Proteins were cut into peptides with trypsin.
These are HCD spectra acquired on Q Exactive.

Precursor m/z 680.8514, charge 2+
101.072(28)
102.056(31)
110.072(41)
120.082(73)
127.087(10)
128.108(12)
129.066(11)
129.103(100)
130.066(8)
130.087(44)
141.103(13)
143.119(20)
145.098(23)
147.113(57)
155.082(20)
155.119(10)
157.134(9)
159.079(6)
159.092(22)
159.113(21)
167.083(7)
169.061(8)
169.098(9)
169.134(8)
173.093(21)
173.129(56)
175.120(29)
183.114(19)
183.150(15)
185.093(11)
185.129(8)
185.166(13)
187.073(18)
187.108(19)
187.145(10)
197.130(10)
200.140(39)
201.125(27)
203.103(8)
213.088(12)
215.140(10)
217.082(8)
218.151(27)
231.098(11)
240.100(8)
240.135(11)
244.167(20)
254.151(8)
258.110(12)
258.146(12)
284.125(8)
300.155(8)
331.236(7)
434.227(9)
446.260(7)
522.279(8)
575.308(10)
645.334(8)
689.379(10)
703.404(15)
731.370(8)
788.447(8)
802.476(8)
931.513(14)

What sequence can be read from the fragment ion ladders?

Neutral precursor mass: 1359.688 Da, from m/z 680.8514 at charge 2+.

y series, read from the C-terminus, beginning at water plus a proton (19.018):
y1 147.113: +128.095 = K
y2 218.151: +71.038 = A
y3 331.236: +113.085 = L/I
y4 446.260: +115.024 = D
y5 575.308: +129.048 = E
y6 703.404: +128.096 = K
y7 802.476: +99.072 = V
y8 931.513: +129.037 = E
From: last y ion; to: whole peptide (MH+); difference: 429.18 = a stretch that the mass alone does not identify

What the steps support is (429.18 Da)EVKEDLAK; they leave the rest open. Any L could be I.

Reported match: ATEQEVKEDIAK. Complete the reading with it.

ATEQ accounts for the 429.18 gap (calc. 429.186).
The whole peptide comes to 1359.688 Da, against 1359.688 measured.

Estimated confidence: very strong, 99%
Peak assignments: imm. Q 101.072 | imm. E 102.056 | y1-H2O 129.103 | y1-NH3 130.087 | a2 145.098 | y1 147.113 | b2-H2O 155.082 | b2 173.093 | y2-H2O 200.140 | y2-NH3 201.125 | y2 218.151 | b3-H2O 284.125 | int DIA 300.155 | y3 331.236 | y4 446.260 | y5 575.308 | y11++ 645.334 | y6 703.404 | y7 802.476 | y8 931.513